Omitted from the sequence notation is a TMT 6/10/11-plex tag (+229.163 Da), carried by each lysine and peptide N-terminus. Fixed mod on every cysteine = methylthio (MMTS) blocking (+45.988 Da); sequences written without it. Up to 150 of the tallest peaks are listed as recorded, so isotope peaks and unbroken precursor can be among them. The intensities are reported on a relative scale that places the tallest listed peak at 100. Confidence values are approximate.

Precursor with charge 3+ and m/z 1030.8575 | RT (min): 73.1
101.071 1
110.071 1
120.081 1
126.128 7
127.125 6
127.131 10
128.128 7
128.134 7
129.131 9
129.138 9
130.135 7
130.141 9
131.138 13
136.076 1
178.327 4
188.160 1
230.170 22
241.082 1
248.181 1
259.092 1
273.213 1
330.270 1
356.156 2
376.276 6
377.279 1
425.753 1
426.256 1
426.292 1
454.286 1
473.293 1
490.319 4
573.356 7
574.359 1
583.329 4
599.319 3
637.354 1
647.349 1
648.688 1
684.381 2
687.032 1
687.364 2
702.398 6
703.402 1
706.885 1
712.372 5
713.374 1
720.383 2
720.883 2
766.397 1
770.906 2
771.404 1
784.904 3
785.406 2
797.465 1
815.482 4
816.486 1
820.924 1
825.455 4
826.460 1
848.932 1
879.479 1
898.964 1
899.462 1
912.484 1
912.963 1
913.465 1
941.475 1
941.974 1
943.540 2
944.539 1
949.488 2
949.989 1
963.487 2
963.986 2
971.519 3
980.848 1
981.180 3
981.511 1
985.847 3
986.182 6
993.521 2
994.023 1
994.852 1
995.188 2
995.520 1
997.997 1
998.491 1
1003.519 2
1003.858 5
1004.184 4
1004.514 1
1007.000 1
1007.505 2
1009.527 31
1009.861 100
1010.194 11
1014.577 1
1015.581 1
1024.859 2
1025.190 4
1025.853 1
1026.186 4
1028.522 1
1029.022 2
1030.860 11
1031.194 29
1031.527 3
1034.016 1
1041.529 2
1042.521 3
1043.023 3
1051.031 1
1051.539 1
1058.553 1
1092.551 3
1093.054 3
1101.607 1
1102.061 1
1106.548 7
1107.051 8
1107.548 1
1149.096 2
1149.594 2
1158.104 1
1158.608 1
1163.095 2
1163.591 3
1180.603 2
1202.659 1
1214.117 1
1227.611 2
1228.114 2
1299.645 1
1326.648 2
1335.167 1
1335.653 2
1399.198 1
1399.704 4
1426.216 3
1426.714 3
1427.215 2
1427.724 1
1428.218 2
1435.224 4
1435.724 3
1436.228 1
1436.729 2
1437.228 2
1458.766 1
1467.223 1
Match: E[-18.0106]LEEISERLEEAGGATSAQIEM[+15.9949]NK
Confidence in the match: low, 40%
Other contenders: ELE[-18.0106]EISERLEEAGGATSAQIEM[+15.9949]NK (low, 40%); ELEE[-18.0106]ISERLEEAGGATSAQIEM[+15.9949]NK (very low, 10%)
Fragment annotation (best match): 376.276 -> y1 | 490.319 -> y2 | 637.354 -> y3 | 766.397 -> y4 | 879.479 -> y5 | 454.286 -> b2 | 583.329 -> b3 | 712.372 -> b4 | 825.455 -> b5 | 912.484 -> b6 | 1041.529 -> b7 | 599.319 -> b8^2 | 720.383 -> b10^2 | 784.904 -> b11^2 | 848.932 -> b13^2 | 912.963 -> b15^2 | 963.487 -> b16^2 | 1007.000 -> b17^2 | 1042.521 -> b18^2 | 1106.548 -> b19^2 | 1163.095 -> b20^2 | 1227.611 -> b21^2 | 473.293 -> y2-NH3 | 573.356 -> y3-CH4SO | 702.398 -> y4-CH4SO | 815.482 -> y5-CH4SO | 943.540 -> y6-CH4SO | 1014.577 -> y7-CH4SO | 1101.607 -> y8-CH4SO | 1202.659 -> y9-CH4SO | 1458.766 -> y13-CH4SO | 1180.603 -> b8-NH3 | 647.349 -> b9-NH3^2 | 997.997 -> b17-H2O^2 | 1034.016 -> b18-NH3^2 | 426.292 -> a2 | 684.381 -> a4 | 797.465 -> a5 | 1009.527 -> prec-CH4SO^3 | 1024.859 -> prec-H2O^3 | 1025.190 -> prec-NH3^3 | 1030.860 -> prec^3 | 101.071 -> Imm-Q | 230.170 -> cleaved tag | 126.128 -> tag reporter | 127.125 -> tag reporter | 127.131 -> tag reporter | 128.128 -> tag reporter | 128.134 -> tag reporter | 129.131 -> tag reporter | 129.138 -> tag reporter | 130.135 -> tag reporter | 130.141 -> tag reporter | 131.138 -> tag reporter | 377.279 -> y1+i | 574.359 -> y3-CH4SO+i | 703.402 -> y4-CH4SO+i | 713.374 -> b4+i | 720.883 -> b10^2+i | 785.406 -> b11^2+i | 816.486 -> y5-CH4SO+i | 826.460 -> b5+i | 913.465 -> b15^2+i | 944.539 -> y6-CH4SO+i | 963.986 -> b16^2+i | 998.491 -> b17-H2O^2+i | 1007.505 -> b17^2+i | 1009.861 -> prec-CH4SO^3+i | 1010.194 -> prec-CH4SO^3+2i | 1015.581 -> y7-CH4SO+i | 1031.194 -> prec^3+i | 1031.527 -> prec^3+2i | 1043.023 -> b18^2+i | 1107.051 -> b19^2+i | 1107.548 -> b19^2+2i | 1163.591 -> b20^2+i | 1228.114 -> b21^2+i

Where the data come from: organism=Mus musculus. Tissue proteins extracted, trypsin digested, TMT 10-plex labeled and pooled; acetyl-lysine immunoaffinity enrichment, then TiO2 phosphopeptide enrichment of flow-through; 2D nanoLC-MS/MS on Dionex UltiMate 3000 with Orbitrap Fusion Lumos, MS2 quantification. The sample: strain: C57BL/6J; material: quadriceps muscle; extract: TiO2 phosphopeptide enrichment (acetyl-lysine flow-through); sex: male; mixed groups: young, aged, aged + Corylin, pooled reference. Enzyme: trypsin. Tandem mass spectra were obtained on Orbitrap Fusion Lumos.